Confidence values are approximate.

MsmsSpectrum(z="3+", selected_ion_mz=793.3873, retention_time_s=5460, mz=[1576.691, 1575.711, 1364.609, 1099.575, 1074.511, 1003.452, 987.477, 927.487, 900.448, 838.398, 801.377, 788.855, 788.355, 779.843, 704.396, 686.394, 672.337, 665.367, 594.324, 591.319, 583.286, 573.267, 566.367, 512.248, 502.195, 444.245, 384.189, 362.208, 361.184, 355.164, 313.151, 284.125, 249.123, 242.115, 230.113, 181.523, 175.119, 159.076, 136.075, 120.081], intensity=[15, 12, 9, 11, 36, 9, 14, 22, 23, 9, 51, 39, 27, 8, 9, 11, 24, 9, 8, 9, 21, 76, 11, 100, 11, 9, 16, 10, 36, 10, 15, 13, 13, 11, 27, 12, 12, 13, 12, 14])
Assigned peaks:
* 573.267 = y5
* 801.377 = y7
* 788.855 = y15++ M+1
* 361.184 = y3
* 1074.511 = y10
* 788.355 = y15++
* 230.113 = b3
* 672.337 = y6
* 900.448 = y8
* 120.081 = Imm-F
* 987.477 = y9
* 159.076 = b2
* 284.125 = internal-PDA
* 249.123 = internal-TF
* 175.119 = y1
* 1575.711 = y15
* 686.394 = b7-H2O
* 502.195 = internal-PDAAM[Oxidation]
* 355.164 = internal-PDAA
* 362.208 = internal-ITF
* 704.396 = b7
* 591.319 = b6
* 444.245 = b5
* 779.843 = y15-NH3++
Interpretation: SAAITFLVPDAAM[Oxidation]SSVEVPDGER
Estimated confidence: confident
Runners-up: n/a
Modifications: oxidation on M13; Molecular formula: C102H164N26O37S; Theoretical neutral mass: 2377.1471 Da; Cleavages seen: 14 of 22; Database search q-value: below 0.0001; Source protein: K Homology domain-containing protein (TGME49_241170, S8FAG1); Neutral mass: 2377.140 Da; Stretches of unproven order: S1-A2, I4-T5, P9-M13, P19-D20, G21-E22

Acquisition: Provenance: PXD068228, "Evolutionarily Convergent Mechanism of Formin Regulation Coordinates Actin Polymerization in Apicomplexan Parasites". The sample material stems from Toxoplasma gondii ME49. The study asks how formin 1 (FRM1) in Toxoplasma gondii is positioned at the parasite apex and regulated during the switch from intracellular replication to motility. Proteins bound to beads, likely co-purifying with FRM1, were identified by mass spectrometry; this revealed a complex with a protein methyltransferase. Sample details: strain: ME49; extract: in-gel tryptic digest. The digesting enzyme was trypsin. Run on Orbitrap Eclipse.